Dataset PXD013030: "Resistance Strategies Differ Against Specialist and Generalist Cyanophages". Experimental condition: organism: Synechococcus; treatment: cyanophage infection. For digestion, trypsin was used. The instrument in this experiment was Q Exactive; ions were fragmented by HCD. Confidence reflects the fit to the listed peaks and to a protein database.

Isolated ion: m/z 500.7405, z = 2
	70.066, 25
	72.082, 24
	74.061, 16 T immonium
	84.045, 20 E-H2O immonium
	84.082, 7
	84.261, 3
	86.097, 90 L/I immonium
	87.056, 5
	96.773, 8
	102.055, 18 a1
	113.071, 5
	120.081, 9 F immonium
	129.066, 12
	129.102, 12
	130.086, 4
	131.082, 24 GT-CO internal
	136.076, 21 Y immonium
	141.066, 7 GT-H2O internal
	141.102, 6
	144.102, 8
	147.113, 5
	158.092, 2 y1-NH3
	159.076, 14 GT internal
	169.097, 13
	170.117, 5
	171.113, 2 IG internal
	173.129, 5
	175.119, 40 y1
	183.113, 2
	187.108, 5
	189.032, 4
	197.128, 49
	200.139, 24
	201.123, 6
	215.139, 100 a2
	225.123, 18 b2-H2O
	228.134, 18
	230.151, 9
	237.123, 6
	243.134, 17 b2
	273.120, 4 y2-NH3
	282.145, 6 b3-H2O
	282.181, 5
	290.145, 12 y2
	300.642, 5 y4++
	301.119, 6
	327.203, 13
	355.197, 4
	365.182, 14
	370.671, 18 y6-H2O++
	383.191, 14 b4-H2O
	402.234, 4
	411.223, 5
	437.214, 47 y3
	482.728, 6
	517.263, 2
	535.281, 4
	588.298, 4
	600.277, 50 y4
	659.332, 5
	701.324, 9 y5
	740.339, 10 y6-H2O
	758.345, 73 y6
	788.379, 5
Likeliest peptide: EIGTYFDR
Posterior probability: 99%
Mods: none | Elemental formula: C45H65N11O15 | Calculated mass: 999.4662 Da | Precursor mass error: +0.3 ppm | Intensity explained: 65% | Cleavages seen: 6 of 7 | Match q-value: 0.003 | Neutral mass: 999.466 Da | Termini: one end was not made by the enzyme | Order taken from the database: E1-I2